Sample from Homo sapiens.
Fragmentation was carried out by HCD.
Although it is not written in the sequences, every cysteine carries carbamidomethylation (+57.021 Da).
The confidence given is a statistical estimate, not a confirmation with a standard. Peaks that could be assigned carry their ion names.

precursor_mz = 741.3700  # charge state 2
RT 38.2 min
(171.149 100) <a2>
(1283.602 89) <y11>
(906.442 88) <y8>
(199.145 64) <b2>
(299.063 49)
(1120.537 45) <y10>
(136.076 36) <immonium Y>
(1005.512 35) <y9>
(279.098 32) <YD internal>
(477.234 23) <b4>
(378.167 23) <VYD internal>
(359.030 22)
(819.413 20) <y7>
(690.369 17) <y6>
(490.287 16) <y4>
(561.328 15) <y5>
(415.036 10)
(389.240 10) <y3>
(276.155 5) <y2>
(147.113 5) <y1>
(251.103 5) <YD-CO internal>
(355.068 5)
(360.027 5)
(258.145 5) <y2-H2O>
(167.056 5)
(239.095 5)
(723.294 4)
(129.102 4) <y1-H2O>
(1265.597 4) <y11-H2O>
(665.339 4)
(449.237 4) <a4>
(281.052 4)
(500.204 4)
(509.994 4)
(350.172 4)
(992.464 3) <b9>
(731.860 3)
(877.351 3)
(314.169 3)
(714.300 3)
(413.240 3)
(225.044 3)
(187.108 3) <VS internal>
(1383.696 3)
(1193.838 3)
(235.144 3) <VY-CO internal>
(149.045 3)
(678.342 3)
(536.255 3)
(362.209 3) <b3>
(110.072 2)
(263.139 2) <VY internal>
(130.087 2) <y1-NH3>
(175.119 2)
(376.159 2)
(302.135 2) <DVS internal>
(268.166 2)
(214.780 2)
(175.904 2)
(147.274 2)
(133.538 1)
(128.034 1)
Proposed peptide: VVYDVSEEATIEK
ID confidence: 99%
Modified residues: none
Elemental formula: C65H104N14O25
Precursor error: -2.9 ppm
Source protein: Mitochondrial Rho GTPase 2 (RHOT2, Q8IXI1)
Organism: Homo sapiens
Order taken from the database: none